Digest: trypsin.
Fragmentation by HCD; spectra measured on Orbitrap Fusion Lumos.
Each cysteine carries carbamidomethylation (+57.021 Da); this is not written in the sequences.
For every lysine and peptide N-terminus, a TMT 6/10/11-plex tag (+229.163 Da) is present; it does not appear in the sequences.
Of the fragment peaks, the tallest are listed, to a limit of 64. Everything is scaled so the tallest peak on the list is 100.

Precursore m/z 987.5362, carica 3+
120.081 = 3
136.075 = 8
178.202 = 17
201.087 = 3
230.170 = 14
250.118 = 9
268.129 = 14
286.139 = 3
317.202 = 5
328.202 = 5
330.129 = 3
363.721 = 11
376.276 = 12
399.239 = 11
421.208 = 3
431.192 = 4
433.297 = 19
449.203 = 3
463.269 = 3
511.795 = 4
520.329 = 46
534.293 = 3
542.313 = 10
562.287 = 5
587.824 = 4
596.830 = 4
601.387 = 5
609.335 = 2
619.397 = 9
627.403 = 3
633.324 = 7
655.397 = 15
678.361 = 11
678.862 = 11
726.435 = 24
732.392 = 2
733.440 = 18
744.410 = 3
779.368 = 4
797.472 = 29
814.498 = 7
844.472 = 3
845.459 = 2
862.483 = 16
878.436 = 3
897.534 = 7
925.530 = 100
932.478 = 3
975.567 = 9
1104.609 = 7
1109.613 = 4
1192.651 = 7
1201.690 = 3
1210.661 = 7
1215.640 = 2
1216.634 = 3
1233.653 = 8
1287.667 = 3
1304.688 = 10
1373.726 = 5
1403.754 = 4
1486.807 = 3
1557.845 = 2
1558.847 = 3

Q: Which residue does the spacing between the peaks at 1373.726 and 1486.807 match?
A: The spacing comes out at 113.081. That corresponds to leucine or isoleucine (L/I), residue mass 113.084.

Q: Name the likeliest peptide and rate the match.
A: {"SPQLAAQPSTYLAVAEELENVSGK": 0.99}

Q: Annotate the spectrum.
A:
136.075 → Y immonium
201.087 → int. AE
230.170 → tag ion
268.129 → int. PST-H2O
286.139 → int. PST
317.202 → b1
330.129 → int. AEE
376.276 → y1
433.297 → y2
449.203 → int. PSTY
520.329 → y3
542.313 → b3
562.287 → int. PSTYL
601.387 → y4-H2O
609.335 → int. PQLAAQ
619.397 → y4
627.403 → a4
633.324 → int. PSTYLA
655.397 → b4
726.435 → b5
733.440 → y5
797.472 → b6
844.472 → y6-H2O
845.459 → y6-NH3
862.483 → y6
897.534 → a7
925.530 → b7
975.567 → y7
1104.609 → y8
1109.613 → b9
1192.651 → b10-H2O
1210.661 → b10
1215.640 → y9-H2O
1216.634 → y9-NH3
1233.653 → y9
1287.667 → y10-NH3
1304.688 → y10
1373.726 → b11
1403.754 → y11
1486.807 → b12
1557.845 → b13
1558.847 → b13 isotope